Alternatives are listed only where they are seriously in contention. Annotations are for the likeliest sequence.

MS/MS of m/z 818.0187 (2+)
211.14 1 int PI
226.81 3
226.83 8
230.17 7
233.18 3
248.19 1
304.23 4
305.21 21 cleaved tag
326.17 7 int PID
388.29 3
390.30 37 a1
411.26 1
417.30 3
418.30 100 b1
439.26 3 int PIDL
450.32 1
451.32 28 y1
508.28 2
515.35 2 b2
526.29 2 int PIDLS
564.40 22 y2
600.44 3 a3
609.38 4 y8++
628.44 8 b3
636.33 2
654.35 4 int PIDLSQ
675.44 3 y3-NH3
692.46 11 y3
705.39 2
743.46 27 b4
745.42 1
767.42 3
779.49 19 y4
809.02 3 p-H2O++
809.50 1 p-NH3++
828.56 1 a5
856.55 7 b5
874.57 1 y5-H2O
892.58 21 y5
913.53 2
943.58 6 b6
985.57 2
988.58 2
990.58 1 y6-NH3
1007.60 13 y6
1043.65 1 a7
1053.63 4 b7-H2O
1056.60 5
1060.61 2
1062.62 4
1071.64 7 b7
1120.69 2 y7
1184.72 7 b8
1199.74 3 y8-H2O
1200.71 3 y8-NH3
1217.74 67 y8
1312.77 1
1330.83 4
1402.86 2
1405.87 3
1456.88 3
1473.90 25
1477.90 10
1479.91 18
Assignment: [TMTpro]-LPIDLSQLK[TMTpro], probability 99%
Formula: C63[13C]14H133N13[15N]4O20
Calculated monoisotopic mass: 1634.0264 Da
Error: -2.2 ppm
Intensity explained: 78%
Neutral mass: 1634.023 Da
Order taken from the database: none

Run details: Digestion: trypsin. Recorded on Orbitrap Fusion Lumos.